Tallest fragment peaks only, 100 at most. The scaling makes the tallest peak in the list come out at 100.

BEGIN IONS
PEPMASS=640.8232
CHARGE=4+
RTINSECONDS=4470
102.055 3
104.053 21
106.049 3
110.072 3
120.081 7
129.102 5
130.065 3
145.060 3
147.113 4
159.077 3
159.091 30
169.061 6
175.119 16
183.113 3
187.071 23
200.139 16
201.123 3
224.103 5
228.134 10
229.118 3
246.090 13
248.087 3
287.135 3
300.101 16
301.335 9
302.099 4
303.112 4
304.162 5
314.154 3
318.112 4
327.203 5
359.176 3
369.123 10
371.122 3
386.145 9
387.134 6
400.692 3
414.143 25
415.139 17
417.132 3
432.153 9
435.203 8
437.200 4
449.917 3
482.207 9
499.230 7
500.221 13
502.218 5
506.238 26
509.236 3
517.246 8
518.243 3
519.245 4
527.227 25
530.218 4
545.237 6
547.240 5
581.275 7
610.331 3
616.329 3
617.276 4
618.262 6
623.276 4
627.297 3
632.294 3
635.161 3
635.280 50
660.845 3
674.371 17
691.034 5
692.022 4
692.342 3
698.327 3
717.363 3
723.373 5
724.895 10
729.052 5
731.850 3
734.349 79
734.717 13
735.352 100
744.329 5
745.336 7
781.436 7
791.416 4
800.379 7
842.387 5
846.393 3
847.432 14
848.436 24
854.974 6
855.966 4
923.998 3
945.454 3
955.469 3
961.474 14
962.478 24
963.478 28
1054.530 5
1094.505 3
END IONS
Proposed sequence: DGWNQNHFITPVSTLERDRFK (probable, 90%)
Formula: C114H170N34O34
Monoisotopic mass: 2559.2619 Da
Backbone bonds with an ion: 6 of 20
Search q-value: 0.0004
Residues the ladder does not order: D1-W3, N4-H7, P11-F20
Peak identities: 102.06 (immonium E), 110.07 (immonium H), 120.08 (immonium F), 129.10 (y1-H2O), 145.06 (a2), 147.11 (y1), 159.09 (immonium W), 449.92 (y11(3+)), 674.37 (y11(2+)), 724.90 (y12(2+)), 734.72 (y18(3+)), 781.44 (y13(2+)), 854.97 (y14(2+))
Likely co-fragmented peptide: EGMNIVEAMER, 2+, precursor 639.79. Ions: 175.12 (y1), 187.07 (b2), 304.16 (y2), 318.11 (b3), 432.15 (b4), 435.20 (y3), 506.24 (y4), 545.24 (b5), 635.28 (y5), 734.35 (y6), 847.43 (y7), 961.47 (y8)

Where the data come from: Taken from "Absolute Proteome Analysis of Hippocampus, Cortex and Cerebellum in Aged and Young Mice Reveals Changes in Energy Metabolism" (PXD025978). Sample species: Mus musculus. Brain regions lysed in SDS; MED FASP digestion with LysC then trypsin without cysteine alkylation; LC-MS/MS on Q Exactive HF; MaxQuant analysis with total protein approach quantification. The sample: strain: C57BL/10J; extract: SDS lysate, MED FASP LysC and trypsin digest. Enzyme used for proteolysis: trypsin. How were the spectra acquired? On Q Exactive HF, using HCD.